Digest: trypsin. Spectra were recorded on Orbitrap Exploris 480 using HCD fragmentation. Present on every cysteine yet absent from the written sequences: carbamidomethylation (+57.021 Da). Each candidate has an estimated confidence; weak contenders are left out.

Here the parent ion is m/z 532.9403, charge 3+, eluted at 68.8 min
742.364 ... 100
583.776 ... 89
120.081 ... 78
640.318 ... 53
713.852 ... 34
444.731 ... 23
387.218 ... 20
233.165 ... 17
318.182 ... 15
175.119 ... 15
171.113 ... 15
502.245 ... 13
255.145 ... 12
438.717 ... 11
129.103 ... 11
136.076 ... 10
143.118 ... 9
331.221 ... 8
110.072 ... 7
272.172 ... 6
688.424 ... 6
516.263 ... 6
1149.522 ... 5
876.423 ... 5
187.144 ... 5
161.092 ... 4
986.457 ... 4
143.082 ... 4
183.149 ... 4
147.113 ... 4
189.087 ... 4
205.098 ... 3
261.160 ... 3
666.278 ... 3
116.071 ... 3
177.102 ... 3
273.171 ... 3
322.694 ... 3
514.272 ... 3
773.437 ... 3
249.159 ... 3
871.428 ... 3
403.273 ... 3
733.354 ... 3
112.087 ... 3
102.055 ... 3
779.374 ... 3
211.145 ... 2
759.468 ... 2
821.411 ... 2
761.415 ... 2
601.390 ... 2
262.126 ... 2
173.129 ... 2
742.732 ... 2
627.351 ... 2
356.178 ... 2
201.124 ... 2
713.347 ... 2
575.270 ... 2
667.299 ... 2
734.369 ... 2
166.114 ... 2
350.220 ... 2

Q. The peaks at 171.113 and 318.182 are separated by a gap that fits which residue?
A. The distance between the peaks is 147.069, which fits the residue mass of phenylalanine (F), 147.068.

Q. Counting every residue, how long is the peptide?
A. 13 residues.

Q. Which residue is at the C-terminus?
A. Arginine [R].

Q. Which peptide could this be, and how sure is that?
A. LGFIYDDELAERR
Est. probability: 99%

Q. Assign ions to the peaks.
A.
- imm(E), 102.055
- imm(R-NH3), 112.087
- imm(F), 120.081
- imm(Y), 136.076
- a2+, 143.118
- y2++, 166.114
- b2+, 171.113
- y1+, 175.119
- internal-GF-CO, 177.102
- internal-GF, 205.098
- internal-FI-CO, 233.165
- internal-FI, 261.160
- b3+, 318.182
- y5++, 322.694
- y2+, 331.221
- y6++, 387.218
- y7++, 444.731
- y8++, 502.245
- y4-NH3+, 514.272
- y9++, 583.776
- y10++, 640.318
- y11++, 713.852
- y12-H2O++, 733.354
- y12++, 742.364
- y7-NH3+, 871.428
- y8-NH3+, 986.457
- y9-NH3+, 1149.522

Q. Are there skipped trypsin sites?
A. n = 1; after R12.

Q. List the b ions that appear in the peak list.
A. b2 and b3.